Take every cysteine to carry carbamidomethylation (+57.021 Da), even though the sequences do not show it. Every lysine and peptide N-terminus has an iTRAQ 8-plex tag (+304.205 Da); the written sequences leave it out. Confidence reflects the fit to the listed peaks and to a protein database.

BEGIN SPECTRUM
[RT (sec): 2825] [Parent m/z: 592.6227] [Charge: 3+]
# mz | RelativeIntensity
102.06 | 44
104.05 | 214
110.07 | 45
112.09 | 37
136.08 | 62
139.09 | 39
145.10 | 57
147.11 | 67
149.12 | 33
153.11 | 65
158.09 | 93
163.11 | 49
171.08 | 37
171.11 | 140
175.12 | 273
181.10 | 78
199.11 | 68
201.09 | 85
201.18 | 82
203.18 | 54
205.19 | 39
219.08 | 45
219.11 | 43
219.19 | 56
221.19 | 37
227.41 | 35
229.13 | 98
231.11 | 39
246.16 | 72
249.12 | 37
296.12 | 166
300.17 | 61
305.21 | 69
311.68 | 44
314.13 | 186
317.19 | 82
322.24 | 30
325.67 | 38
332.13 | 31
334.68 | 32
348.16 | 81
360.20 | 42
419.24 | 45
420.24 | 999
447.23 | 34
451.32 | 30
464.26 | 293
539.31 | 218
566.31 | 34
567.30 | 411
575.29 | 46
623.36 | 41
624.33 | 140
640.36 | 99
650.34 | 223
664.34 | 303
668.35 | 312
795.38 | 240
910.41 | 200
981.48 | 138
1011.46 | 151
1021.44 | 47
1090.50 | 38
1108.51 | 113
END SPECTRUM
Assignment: DFTPTDMAEFAAR
Certainty: 99%
Mods: only the fixed ones
Elemental formula: C71[13C]7H118N19[15N]O25S
Calculated monoisotopic mass: 1774.8503 Da
Precursor mass error: -2.3 ppm
Matched intensity: 79%
Observed mass: 1774.846 Da
Stretches of unproven order: A8-E9
Interpreted peaks: {"175.12": "y1", "246.16": "y2", "317.19": "y3", "464.26": "y4", "664.34": "y6", "795.38": "y7", "910.41": "y8", "1011.46": "y9", "1108.51": "y10", "420.24": "b1", "567.30": "b2", "668.35": "b3", "981.48": "b6", "158.09": "y1-NH3", "229.13": "y2-NH3", "300.17": "y3-NH3", "447.23": "y4-NH3", "575.29": "y5-H2O", "1090.50": "y10-H2O", "650.34": "b3-H2O", "539.31": "a2", "640.36": "a3", "171.11": "int(TP-CO)", "181.10": "int(TP-H2O)", "199.11": "int(TP)", "201.09": "int(AE)", "219.11": "int(FA)", "231.11": "int(FT-H2O)", "249.12": "int(FT)", "296.12": "int(PTD-H2O)", "314.13": "int(PTD)", "332.13": "int(MAE)", "102.06": "immonium E", "104.05": "immonium M", "112.09": "immonium R-NH3"}

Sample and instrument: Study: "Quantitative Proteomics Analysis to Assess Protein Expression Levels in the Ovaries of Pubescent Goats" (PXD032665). The sample was taken from Capra hircus. The sample: strain: Anhui white goat; material: ovary; itraq mix: prepubertal and pubertal ovaries. Proteins were cut into peptides with trypsin. Measurements were performed with Q Exactive HF as the instrument.